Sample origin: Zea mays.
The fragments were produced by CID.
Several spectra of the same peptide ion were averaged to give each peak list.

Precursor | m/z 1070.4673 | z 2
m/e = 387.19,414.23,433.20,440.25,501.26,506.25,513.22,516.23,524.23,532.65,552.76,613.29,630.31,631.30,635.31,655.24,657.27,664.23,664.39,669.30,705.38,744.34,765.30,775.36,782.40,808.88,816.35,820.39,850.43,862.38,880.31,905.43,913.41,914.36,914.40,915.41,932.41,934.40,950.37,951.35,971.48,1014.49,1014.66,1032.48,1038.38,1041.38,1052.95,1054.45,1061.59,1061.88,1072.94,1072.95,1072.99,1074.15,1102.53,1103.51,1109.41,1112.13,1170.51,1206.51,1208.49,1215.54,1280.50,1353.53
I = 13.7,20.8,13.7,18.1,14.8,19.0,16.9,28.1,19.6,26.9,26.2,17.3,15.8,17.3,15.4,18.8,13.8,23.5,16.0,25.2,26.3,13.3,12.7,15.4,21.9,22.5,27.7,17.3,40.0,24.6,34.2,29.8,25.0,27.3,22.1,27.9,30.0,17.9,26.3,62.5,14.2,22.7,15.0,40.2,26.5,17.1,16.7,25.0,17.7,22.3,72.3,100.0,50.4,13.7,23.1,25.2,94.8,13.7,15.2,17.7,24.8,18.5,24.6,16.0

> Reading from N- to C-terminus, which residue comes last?
Arginine (R).

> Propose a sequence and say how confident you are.
AVAATSEGSSAVASADTDGSDDR
Probability correct: 0.99

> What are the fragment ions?
414.23: b5, 501.26: b6, 630.31: b7, 664.23: y6, 669.30: b8-H2O, 765.30: y7, 880.31: y8, 914.36: y19²⁺, 914.40: b11-H2O, 932.41: b11, 951.35: y9, 1038.38: y10, 1102.53: b13, 1109.41: y11, 1208.49: y12

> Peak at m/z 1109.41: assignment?
That's y11 at m/z 1109.41, in other words the last 11 residues (ASADTDGSDDR), charge 1+.

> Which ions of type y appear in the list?
y6, y7, y8, y9, y10, y11, y12 and y19.